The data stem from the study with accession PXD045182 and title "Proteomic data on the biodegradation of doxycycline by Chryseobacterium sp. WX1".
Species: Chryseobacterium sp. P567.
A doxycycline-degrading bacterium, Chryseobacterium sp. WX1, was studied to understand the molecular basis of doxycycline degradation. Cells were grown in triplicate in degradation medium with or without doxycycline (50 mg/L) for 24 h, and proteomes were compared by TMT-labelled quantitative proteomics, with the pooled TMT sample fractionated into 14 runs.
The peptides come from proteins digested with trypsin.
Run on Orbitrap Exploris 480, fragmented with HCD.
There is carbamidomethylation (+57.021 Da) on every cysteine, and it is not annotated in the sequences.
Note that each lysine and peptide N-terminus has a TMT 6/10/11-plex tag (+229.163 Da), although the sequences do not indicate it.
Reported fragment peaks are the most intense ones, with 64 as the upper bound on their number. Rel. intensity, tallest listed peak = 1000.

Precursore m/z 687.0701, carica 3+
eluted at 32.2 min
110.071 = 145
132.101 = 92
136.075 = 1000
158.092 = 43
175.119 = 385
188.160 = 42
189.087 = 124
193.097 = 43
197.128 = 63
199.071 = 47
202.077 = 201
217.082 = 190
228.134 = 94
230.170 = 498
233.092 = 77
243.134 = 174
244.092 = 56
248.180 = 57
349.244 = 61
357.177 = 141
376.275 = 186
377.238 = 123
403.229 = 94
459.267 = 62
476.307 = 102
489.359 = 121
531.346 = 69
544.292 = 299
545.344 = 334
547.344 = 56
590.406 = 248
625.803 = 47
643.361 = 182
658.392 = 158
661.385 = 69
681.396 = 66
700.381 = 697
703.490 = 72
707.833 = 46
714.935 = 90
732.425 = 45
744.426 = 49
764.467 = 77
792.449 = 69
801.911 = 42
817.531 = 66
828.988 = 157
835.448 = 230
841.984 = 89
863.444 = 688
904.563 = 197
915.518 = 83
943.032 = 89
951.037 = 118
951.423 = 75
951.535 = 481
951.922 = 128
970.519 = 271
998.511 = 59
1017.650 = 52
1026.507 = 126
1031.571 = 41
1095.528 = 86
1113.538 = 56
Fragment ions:
  158.092 y1-NH3
  175.119 y1
  230.170 whole tag
  349.244 a1
  377.238 b1
  403.229 y3
  476.307 b2
  545.344 b6 2+
  547.344 b3
  658.392 b8 2+
  661.385 b4
  681.396 parent-NH3 3+
  714.935 b9 2+
  732.425 b5
  744.426 y6
  764.467 b10 2+
  792.449 y12 2+
  828.988 b11 2+
  841.984 y13 2+
  970.519 y8
Rank 1: FVANAKPEIVEVER
Match confidence: 0.99
Molecular formula: C88[13C]8H157N21[15N]2O26
Share of listed intensity explained: 28%
Bonds covered: 11 of 13
Order not shown by the fragments: P7-E8, V12-E13